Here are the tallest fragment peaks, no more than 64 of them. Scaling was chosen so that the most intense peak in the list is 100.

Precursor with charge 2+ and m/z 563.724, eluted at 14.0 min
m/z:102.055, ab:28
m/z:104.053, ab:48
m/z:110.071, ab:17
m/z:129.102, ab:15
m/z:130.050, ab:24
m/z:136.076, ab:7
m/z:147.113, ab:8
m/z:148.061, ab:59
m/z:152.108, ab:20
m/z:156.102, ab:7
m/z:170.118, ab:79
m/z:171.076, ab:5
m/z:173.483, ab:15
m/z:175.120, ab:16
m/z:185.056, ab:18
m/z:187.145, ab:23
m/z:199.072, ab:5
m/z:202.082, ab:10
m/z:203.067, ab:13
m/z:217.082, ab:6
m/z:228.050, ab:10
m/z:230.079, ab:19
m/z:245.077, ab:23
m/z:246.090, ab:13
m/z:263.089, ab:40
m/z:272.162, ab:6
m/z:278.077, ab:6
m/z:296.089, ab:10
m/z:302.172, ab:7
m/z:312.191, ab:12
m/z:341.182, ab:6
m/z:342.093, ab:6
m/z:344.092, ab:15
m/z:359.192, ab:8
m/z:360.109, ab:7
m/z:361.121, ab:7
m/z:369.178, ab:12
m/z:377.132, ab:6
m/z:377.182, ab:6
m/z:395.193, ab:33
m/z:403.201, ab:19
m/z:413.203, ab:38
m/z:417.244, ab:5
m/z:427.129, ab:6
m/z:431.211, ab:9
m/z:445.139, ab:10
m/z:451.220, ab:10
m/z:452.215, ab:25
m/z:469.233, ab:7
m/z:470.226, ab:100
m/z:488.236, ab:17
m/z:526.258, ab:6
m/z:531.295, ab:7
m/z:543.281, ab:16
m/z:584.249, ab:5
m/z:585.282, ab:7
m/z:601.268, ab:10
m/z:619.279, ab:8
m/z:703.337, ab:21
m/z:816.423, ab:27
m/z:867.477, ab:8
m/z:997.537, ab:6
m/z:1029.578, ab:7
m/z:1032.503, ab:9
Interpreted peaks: 102.055 [a1] | 104.053 [immonium M] | 130.050 [y1-H2O] | 148.061 [y1] | 199.072 [b2-H2O] | 202.082 [ND-CO internal] | 217.082 [b2] | 230.079 [ND internal] | 245.077 [y2-H2O] | 246.090 [MN internal] | 263.089 [y2] | 272.162 [K[hydroxyisobutyryl]G internal] | 302.172 [SK[hydroxyisobutyryl] internal] | 341.182 [SK[hydroxyisobutyryl]G-H2O internal] | 359.192 [SK[hydroxyisobutyryl]G internal] | 360.109 [y3-NH3] | 361.121 [MND internal] | 377.132 [y3] | 403.201 [K[hydroxyisobutyryl]GM internal] | 413.203 [b3-H2O] | 431.211 [b3] | 470.226 [b4-H2O] | 488.236 [b4] | 601.268 [b5-H2O] | 619.279 [b5]
What it could be: {"ESK[hydroxyisobutyryl]GMMNDE": "90%"}
PTMs: hydroxyisobutyrylation on K3
Share of listed intensity explained: 49%
Cleavages seen: 7 of 8
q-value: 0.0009
Protein: Leukocyte surface antigen CD47 (Cd47, A0A2R8W6P0)
Location: 334-342
Measured neutral mass: 1125.433 Da
Residues the ladder does not order: E1-S2

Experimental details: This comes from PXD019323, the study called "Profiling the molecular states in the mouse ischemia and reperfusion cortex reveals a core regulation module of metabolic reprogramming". The biological material was derived from Mus musculus. Protease used: trypsin. Spectra were recorded on Q Exactive Plus using HCD fragmentation.